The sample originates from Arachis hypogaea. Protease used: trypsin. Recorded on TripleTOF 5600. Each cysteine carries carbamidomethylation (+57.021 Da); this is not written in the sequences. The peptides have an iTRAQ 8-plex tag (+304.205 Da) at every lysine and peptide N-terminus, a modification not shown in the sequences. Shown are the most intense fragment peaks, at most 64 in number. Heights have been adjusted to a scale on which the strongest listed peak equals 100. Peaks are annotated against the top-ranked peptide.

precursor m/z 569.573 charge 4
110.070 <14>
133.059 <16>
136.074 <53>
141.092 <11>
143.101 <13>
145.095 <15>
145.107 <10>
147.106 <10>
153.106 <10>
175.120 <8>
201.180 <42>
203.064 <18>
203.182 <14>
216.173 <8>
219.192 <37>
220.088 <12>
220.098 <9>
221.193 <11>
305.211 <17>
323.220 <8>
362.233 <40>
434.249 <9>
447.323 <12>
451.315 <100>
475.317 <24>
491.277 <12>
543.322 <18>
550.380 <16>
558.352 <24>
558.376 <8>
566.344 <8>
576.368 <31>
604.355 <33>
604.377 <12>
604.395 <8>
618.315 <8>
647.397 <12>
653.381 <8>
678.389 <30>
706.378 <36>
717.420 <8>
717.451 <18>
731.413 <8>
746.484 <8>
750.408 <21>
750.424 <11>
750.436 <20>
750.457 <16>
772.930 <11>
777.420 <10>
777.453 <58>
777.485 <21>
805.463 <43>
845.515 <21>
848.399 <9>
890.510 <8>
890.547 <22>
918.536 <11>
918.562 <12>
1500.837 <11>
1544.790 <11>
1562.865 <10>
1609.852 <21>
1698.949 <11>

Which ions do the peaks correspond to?
- 451.315: y1+
- 550.380: y2+
- 750.424: y10++
- 362.233: b1+
- 475.317: b2+
- 576.368: b3+
- 647.397: b4+
- 558.352: b3-H2O+
- 772.930: b12-H2O++
- 447.323: a2+
- 136.074: immonium Y
- 305.211: tag ion

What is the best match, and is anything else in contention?
GLTAETADRIETYVK (prob. 99%)

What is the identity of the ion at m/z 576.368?
m/z 576.368 is assigned as b3+, that is, the first 3 residues (GLT), charge 1+.